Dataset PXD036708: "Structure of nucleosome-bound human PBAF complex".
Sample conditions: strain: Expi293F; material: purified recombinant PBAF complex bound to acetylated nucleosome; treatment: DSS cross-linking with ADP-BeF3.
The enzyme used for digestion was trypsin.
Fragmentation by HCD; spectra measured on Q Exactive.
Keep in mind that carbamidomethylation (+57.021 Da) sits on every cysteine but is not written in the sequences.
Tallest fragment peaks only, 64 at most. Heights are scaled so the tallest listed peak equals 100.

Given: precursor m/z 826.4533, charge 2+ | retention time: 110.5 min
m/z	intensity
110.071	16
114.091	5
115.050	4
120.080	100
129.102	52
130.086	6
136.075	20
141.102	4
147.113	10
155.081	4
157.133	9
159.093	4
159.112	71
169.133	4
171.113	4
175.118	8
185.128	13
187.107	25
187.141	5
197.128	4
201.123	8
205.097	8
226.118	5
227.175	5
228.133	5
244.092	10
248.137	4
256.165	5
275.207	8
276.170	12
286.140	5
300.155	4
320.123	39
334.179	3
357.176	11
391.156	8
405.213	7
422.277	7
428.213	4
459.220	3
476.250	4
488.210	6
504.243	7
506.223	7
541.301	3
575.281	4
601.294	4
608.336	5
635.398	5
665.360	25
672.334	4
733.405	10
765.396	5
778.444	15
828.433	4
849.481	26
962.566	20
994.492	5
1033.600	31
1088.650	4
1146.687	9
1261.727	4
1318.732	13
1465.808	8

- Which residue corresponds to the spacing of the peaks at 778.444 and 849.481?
  The gap amounts to 71.037; the matching residue is alanine (A) at residue mass 71.037.

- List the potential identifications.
  SVFGDIALAIGGEFKK - very strong, 99%

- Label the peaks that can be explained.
  147.113 (y1), 275.207 (y2), 422.277 (y3), 608.336 (y5), 665.360 (y6), 778.444 (y7), 849.481 (y8), 962.566 (y9), 1033.600 (y10), 1146.687 (y11), 1318.732 (y13), 1465.808 (y14), 733.405 (y14^2), 187.107 (b2), 334.179 (b3), 506.223 (b5), 129.102 (y1-18), 130.086 (y1-17), 488.210 (b5-18), 601.294 (b6-18), 672.334 (b7-18), 159.112 (a2), 115.050 (internal GG), 157.133 (internal IA-28), 171.113 (internal IG), 185.128 (internal IA), 205.097 (internal FG), 228.133 (internal IGG), 244.092 (internal GGE), 256.165 (internal ALA), 276.170 (internal FK), 286.140 (internal GDI), 300.155 (internal DIA), 320.123 (internal FGD), 357.176 (internal GDIA), 405.213 (internal EFK), 120.080 (imm(F))